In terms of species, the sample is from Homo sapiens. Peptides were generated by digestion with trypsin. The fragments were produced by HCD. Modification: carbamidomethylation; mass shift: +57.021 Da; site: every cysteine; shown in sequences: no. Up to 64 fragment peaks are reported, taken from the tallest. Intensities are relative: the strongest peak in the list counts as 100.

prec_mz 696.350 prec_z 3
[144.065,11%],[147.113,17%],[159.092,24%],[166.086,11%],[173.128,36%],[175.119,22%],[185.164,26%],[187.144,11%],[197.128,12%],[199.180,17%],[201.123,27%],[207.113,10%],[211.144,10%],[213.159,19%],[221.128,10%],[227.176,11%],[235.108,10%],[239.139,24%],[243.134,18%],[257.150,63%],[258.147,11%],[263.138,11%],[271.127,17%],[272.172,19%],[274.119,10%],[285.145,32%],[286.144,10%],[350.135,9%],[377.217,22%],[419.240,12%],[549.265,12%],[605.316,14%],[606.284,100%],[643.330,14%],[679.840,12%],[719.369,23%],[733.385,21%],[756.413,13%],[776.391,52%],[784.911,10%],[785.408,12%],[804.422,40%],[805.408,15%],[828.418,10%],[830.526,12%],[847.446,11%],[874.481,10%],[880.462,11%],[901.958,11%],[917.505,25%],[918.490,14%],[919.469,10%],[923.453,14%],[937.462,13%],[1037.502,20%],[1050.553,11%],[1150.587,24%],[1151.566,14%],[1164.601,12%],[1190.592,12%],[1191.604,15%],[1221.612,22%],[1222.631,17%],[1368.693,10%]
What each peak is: 144.065 a1, 175.119 y1, 207.113 internal-FS-28, 211.144 internal-PL, 235.108 internal-FS, 257.150 a2, 285.145 b2, 377.217 y3, 419.240 internal-PLHA, 549.265 y5, 606.284 y6, 679.840 y13^2+, 719.369 y7, 776.391 y8, 784.911 y15^2+, 785.408 y15^2+ iso1, 828.418 y16^2+, 901.958 y17^2+, 919.469 b8-18, 923.453 y9, 937.462 b8, 1037.502 y10, 1050.553 b9, 1150.587 y11, 1164.601 b10, 1221.612 y12, 1368.693 b12
Best match: [Acetyl]-ELFSPLHALNFGIGGDTTR 90%
PTMs: acetylation on the N-terminus
Bonds covered: 14 of 18